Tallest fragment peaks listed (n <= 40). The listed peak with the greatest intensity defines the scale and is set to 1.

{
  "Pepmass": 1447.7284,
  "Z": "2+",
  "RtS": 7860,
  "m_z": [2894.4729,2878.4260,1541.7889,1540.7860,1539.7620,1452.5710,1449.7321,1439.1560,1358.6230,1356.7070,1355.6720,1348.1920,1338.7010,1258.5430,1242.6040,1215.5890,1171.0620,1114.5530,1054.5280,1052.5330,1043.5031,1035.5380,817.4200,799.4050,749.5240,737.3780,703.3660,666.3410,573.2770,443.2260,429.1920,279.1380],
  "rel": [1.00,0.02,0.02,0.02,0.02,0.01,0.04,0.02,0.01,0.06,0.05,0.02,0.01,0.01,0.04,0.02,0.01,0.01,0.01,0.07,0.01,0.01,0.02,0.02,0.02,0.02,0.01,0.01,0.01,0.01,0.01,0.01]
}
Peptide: TVLELM(+15.99)NPEAQLPQVYPFAADLYQK
Est. probability: 90%
PTMs: oxidation on M6
Formula: C133H204N30O40S
Mass error: -5.2 ppm
Measured neutral mass: 2893.442 Da
Order not fixed by the main ion series: T1-M6, P8-E9, P13-V15, P17-A19, D21-K25
Annotated peaks:
y5 666.34
y6 737.38
y9 1052.53
y10 1215.59
y13 1539.76
b6 703.37
b7 817.42
b9 1043.50
b10 1114.55
b11 1242.60
b12 1355.67
b7-H2O 799.41

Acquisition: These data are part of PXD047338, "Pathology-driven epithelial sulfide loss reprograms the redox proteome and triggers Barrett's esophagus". The sample was prepared from Homo sapiens. Protease for the digest: trypsin. The measurements were made on timsTOF Pro 2.